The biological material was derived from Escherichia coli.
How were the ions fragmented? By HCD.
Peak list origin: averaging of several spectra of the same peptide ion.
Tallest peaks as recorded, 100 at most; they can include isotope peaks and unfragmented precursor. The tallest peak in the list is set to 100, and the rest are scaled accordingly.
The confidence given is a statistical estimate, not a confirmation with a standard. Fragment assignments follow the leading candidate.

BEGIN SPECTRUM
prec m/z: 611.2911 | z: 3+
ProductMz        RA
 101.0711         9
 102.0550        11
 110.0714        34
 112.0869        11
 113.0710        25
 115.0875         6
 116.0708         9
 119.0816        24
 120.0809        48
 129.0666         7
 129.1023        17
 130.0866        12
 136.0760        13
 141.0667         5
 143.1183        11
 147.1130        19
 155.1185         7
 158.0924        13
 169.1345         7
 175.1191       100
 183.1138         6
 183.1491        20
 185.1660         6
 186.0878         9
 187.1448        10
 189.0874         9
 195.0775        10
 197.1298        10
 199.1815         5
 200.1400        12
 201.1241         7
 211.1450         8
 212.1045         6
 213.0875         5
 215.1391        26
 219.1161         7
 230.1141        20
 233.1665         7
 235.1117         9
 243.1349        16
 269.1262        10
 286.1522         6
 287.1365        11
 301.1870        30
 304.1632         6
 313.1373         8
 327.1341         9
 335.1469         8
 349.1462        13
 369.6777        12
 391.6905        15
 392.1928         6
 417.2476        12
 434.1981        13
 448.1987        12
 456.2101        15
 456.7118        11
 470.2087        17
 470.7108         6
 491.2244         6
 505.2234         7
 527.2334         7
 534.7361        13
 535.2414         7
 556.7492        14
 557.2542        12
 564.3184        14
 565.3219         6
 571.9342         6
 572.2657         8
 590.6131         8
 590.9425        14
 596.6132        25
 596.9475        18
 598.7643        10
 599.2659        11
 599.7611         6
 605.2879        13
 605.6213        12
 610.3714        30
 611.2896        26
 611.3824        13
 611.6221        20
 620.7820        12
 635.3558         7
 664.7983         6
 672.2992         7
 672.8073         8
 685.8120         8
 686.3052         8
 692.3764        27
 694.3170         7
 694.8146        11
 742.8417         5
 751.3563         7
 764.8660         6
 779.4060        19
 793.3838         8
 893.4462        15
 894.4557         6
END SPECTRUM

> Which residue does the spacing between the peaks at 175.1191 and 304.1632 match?
Gap: 129.0441 | Match: glutamate (E) | Residue mass: 129.0426

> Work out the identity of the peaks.
- 175.1191: y1
- 304.1632: y2
- 417.2476: y3
- 564.3184: y4
- 635.3558: y5
- 692.3764: y6
- 779.4060: y7
- 893.4462: y8
- 694.8146: y12^2
- 751.3563: y13^2
- 230.1141: b2
- 158.0924: y1-NH3
- 286.1522: y2-H2O
- 287.1365: y2-NH3
- 685.8120: y12-H2O^2
- 686.3052: y12-NH3^2
- 742.8417: y13-NH3^2
- 793.3838: y14-NH3^2
- 212.1045: b2-H2O
- 213.0875: b2-NH3
- 605.2879: precursor-H2O^3
- 611.2896: precursor^3
- 101.0711: immonium Q
- 102.0550: immonium E
- 112.0869: immonium R-NH3
- 120.0809: immonium F
- 565.3219: y4 M+1
- 605.6213: precursor-H2O^3 M+1
- 611.6221: precursor^3 M+1
- 894.4557: y8 M+1

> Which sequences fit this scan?
TQTLSQLENSGAFIER and a potassium ion in place of a proton (+37.956 Da), position not fixed by the fragments
How sure: almost certain, 99%

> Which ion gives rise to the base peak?
m/z 175.1191 corresponds to y1, i.e. the last residue (R), charge 1+.

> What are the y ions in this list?
y1, y2, y3, y4, y5, y6, y7, y8, y12 and y13.